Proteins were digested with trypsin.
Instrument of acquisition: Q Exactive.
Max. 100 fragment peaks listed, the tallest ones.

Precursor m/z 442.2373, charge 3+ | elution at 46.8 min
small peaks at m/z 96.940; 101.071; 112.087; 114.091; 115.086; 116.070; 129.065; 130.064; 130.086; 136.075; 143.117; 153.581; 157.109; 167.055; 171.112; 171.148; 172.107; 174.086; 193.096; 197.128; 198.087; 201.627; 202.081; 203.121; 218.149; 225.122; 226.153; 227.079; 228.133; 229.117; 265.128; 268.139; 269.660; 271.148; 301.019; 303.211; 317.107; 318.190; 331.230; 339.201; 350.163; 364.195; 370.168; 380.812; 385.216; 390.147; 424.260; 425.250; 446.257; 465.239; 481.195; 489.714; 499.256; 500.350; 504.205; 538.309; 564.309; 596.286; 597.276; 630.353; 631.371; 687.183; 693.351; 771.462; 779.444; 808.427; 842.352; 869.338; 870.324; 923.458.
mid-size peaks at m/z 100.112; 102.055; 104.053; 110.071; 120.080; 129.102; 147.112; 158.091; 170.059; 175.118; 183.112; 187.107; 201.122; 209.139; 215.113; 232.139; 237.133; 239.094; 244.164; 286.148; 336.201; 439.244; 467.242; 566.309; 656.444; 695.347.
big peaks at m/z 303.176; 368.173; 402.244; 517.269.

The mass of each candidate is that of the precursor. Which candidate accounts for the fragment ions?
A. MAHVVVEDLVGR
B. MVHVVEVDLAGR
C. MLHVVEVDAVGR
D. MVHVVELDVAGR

Choose D, MVHVVELDVAGR.

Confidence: almost certain
Peak assignments: 175.118 is y1, 232.139 is y2, 303.176 is y3, 402.244 is y4, 201.627 is y4(2+), 517.269 is y5, 630.353 is y6, 368.173 is b3, 467.242 is b4, 566.309 is b5, 695.347 is b6, 808.427 is b7, 923.458 is b8, 157.109 is y1-H2O, 158.091 is y1-NH3, 215.113 is y2-NH3, 286.148 is y3-NH3, 385.216 is y4-NH3, 499.256 is y5-H2O, 350.163 is b3-H2O, 225.122 is b4-H2O(2+), 203.121 is a2, 439.244 is a4, 538.309 is a5, 101.071 is int. AG-CO, 129.065 is int. AG, 143.117 is int. VA-CO, 171.112 is int. VA, 201.122 is int. VE-CO, 209.139 is int. VH-CO, 228.133 is int. VAG, 229.117 is int. VE, 237.133 is int. VH, 336.201 is int. VHV, 102.055 is Imm-E, 104.053 is Imm-M, 110.071 is Imm-H, 112.087 is Imm-R-NH3